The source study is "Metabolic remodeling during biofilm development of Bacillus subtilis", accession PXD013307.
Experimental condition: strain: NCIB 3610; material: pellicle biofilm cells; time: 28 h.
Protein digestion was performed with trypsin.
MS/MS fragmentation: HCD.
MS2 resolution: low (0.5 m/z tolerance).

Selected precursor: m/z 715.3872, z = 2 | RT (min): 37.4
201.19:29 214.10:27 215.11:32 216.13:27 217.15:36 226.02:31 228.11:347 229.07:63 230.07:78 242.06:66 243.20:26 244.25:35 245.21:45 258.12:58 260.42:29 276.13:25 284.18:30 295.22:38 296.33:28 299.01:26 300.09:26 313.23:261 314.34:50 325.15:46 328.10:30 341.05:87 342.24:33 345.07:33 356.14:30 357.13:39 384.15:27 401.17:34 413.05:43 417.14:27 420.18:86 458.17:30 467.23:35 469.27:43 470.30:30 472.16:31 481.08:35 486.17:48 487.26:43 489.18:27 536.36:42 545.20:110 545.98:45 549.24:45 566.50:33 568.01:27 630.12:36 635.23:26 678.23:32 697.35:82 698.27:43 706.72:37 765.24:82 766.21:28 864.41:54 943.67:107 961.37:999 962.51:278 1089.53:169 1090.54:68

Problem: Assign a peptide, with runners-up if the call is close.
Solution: GIGIKPVSEEGTSR
Probability: 0.99
Competing matches: none

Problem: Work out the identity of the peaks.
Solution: b3 228.11, a4 313.23, b4 341.05, y4 420.18, b5 469.27, y10++ 545.20, y6 678.23, y7 765.24, y7 isotope 766.21, y9 961.37, y9 isotope 962.51, y10 1089.53, y10 isotope 1090.54

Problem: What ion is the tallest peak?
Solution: m/z 961.37 is y9: the last 9 residues (PVSEEGTSR), charge 1+.